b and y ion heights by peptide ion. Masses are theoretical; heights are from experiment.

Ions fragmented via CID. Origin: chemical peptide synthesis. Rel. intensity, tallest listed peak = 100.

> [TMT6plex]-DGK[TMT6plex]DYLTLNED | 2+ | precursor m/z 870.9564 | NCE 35
345.197 21 b1
377.130 2 y3
402.219 4 b2
490.214 1 y4
519.287 12 b5++
575.829 31 b6++
591.262 3 y5
626.353 39 b7++
682.895 38 b8++
698.862 2 y10++
704.346 2 y6
739.916 85 b9++
759.477 5 b3
804.438 100 b10++
874.503 8 b4
1037.567 9 b5
1150.651 14 b6
1251.698 4 b7
1364.783 4 b8
1396.716 25 y10

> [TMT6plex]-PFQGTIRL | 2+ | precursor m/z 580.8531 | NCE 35
474.291 11 b2
502.335 11 y4
515.306 100 b7++
559.356 32 y5
602.350 21 b3
659.371 11 b4
687.415 11 y6
760.419 26 b5
834.483 11 y7
873.503 32 b6

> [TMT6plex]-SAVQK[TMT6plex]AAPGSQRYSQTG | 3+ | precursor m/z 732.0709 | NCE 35
317.202 2 b1
388.239 6 b2
487.308 30 b3
522.334 51 b6++
540.757 4 y10++
555.241 1 y5
557.853 100 b7++
606.379 3 b8++
615.366 6 b4
634.890 7 b9++
678.406 9 b10++
711.342 16 y6
742.435 3 b11++
790.423 9 y13++
820.486 3 b12++
839.401 2 y7
854.452 9 y14++
903.987 7 y15++
926.433 4 y8
939.505 8 y16++
945.534 3 b14++
972.624 3 b5
983.454 19 y9
1009.563 8 b15++
1043.661 2 b6
1080.507 48 y10
1114.698 4 b7
1151.544 10 y11
1222.581 5 y12

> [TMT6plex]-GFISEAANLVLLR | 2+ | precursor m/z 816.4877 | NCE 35
287.192 17 b1
288.203 4 y2
401.287 7 y3
434.260 57 b2
435.282 8 y8++
500.355 6 y4
547.344 48 b3
613.440 7 y5
634.376 24 b4
727.482 13 y6
763.419 65 b5
798.520 22 y7
834.456 34 b6
869.557 64 y8
905.493 29 b7
998.599 27 y9
1019.536 49 b8
1085.631 100 y10
1132.620 35 b9
1198.715 48 y11
1231.688 35 b10
1344.772 20 b11
1345.784 29 y12
1457.857 14 b12

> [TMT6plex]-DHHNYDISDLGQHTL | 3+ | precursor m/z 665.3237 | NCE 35
233.150 3 y2
249.637 1 y4++
278.148 1 y5++
310.161 8 b3++
345.197 44 b1
367.183 36 b4++
370.208 7 y3
392.203 3 y7++
435.719 3 y8++
448.714 22 b5++
482.256 27 b2
492.261 3 y9++
498.267 7 y4
506.228 100 b6++
549.775 5 y10++
555.289 27 y5
562.770 44 b7++
606.286 37 b8++
619.315 19 b3
631.307 5 y11++
668.373 4 y6
688.328 1 y12++
720.341 16 b10++
733.358 3 b4
748.852 15 b11++
756.857 21 y13++
783.400 10 y7
812.881 37 b12++
825.387 51 y14++
870.432 29 y8
881.411 8 b13++
896.421 3 b5
931.935 3 b14++
983.516 18 y9
1011.448 3 b6
1098.543 14 y10
1261.606 7 y11
1375.649 4 y12

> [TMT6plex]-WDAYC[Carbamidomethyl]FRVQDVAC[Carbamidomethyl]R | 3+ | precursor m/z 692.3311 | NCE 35
406.187 2 y3
416.250 3 b1
505.255 45 y4
531.276 25 b2
575.793 2 y9++
602.314 8 b3
614.792 6 b7++
620.282 6 y5
655.808 3 y10++
664.326 6 b8++
728.356 6 b9++
737.340 6 y11++
748.341 6 y6
765.377 8 b4
772.858 47 y12++
785.869 100 b10++
830.372 9 y13++
835.403 14 b11++
847.409 8 y7
870.922 13 b12++
925.408 6 b5
950.937 7 b13++
1072.476 1 b6
1228.577 1 b7

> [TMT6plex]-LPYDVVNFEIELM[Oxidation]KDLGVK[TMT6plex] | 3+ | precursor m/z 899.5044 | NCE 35
343.254 31 b1
376.276 62 y1
440.307 8 b2
444.789 15 y6++
475.344 15 y2
532.366 62 y3
574.849 8 y8++
603.370 8 b3
645.450 69 y4
695.912 15 y10++
718.397 38 b4
760.477 69 y5
817.466 38 b5
833.968 8 y12++
888.572 38 y6
916.534 31 b6
990.058 31 y15++
1026.532 54 b15++
1030.577 23 b7
1035.607 15 y7
1047.571 8 y16++
1083.074 31 b16++
1148.691 15 y8
1177.646 100 b8
1277.734 8 y9
1306.688 31 b9
1419.772 23 b10
1548.815 23 b11
1661.899 15 b12

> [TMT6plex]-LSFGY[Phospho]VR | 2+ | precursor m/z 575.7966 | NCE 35
175.119 14 y1
274.187 4 y2
343.254 49 b1
361.157 4 y5++
430.286 31 b2
517.217 4 y3
634.376 26 b4
721.307 32 y5
808.339 100 y6
877.406 52 b5
976.474 55 b6

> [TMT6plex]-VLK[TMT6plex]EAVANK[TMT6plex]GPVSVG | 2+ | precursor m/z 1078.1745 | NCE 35
329.239 3 b1
442.323 5 b2
515.282 1 y6
585.387 1 b7++
642.408 3 b8++
799.581 27 b3
821.037 68 b9++
849.548 34 b10++
857.517 6 y13++
872.540 16 y7
898.074 14 b11++
914.059 26 y14++
928.623 28 b4
947.608 100 b12++
986.583 24 y8
991.124 88 b13++
999.660 50 b5
1040.658 78 b14++
1057.620 30 y9
1098.729 35 b6
1156.689 9 y10
1169.766 26 b7
1227.726 18 y11
1283.809 19 b8
1356.768 12 y12
1641.067 7 b9
1698.088 5 b10
1714.026 4 y13
1827.110 8 y14
1981.241 3 b13

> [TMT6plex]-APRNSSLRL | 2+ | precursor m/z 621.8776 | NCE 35
301.207 4 b1
471.778 3 y8++
478.280 3 b7++
488.319 2 y4
554.361 2 b3
556.330 100 b8++
575.351 9 y5
668.404 1 b4
689.394 2 y6
942.548 2 y8
955.552 3 b7

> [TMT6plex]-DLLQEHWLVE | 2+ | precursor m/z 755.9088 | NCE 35
345.197 2 b1
483.266 29 b6++
546.292 3 y4
571.365 2 b3
576.306 63 b7++
632.848 100 b8++
682.382 94 b9++
683.351 5 y5
699.424 4 b4
828.466 10 b5
965.525 18 b6
1151.605 2 b7
1166.620 1 y9

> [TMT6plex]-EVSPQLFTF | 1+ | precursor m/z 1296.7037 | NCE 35
458.281 10 b2
527.286 3 y4
545.313 27 b3
642.366 3 b4
655.345 2 y5
752.398 12 y6
770.425 29 b5
839.430 5 y7
883.509 48 b6
938.498 2 y8
1030.577 68 b7
1131.625 100 b8

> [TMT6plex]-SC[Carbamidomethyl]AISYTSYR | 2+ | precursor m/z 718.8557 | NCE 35
317.202 20 b1
338.182 8 y2
345.166 2 y5++
425.214 10 y3
477.233 33 b2
526.262 14 y4
548.270 67 b3
560.758 1 y9++
661.354 100 b4
689.325 28 y5
748.386 54 b5
776.357 63 y6
889.441 37 y7
911.449 33 b6
960.479 31 y8
1012.497 39 b7
1099.529 26 b8
1120.509 38 y9
1262.592 15 b9